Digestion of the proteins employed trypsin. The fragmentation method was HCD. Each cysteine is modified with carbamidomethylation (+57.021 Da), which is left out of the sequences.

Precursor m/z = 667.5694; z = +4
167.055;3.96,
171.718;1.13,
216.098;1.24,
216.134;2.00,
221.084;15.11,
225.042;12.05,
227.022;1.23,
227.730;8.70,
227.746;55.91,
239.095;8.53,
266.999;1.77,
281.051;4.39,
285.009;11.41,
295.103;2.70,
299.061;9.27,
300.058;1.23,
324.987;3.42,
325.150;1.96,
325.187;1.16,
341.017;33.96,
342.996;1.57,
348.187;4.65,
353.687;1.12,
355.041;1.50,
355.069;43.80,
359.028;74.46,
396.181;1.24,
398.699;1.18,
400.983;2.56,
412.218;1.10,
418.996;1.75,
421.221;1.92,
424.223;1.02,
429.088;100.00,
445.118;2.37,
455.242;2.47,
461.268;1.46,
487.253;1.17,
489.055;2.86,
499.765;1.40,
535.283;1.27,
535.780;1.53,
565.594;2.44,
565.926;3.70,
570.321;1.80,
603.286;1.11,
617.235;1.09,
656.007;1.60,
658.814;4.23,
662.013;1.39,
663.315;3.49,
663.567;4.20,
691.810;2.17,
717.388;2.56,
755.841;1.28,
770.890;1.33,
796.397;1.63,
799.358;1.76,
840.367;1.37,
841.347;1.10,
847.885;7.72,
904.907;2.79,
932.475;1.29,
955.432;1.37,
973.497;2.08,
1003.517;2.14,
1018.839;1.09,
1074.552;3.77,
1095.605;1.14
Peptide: SKAPSVSTTNPSQGEDLKMDEGNFK 0.90
PTMs: none
Formula: C111H179N31O43S
Calculated mass: 2666.2494 Da
Cleavages seen: 10 of 24
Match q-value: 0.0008
Measured neutral mass: 2666.248 Da
Peak annotations:
  840.367 y7
  663.315 y11²⁺
  691.810 y12²⁺
  755.841 y13²⁺
  799.358 y14²⁺
  847.885 y15²⁺
  565.594 y15³⁺
  904.907 y16²⁺
  955.432 y17²⁺
  216.134 b2
  570.321 b6
  973.497 b10
  487.253 b10²⁺
  535.780 b11²⁺
  421.221 b9-H2O²⁺
  565.926 y15³⁺ iso1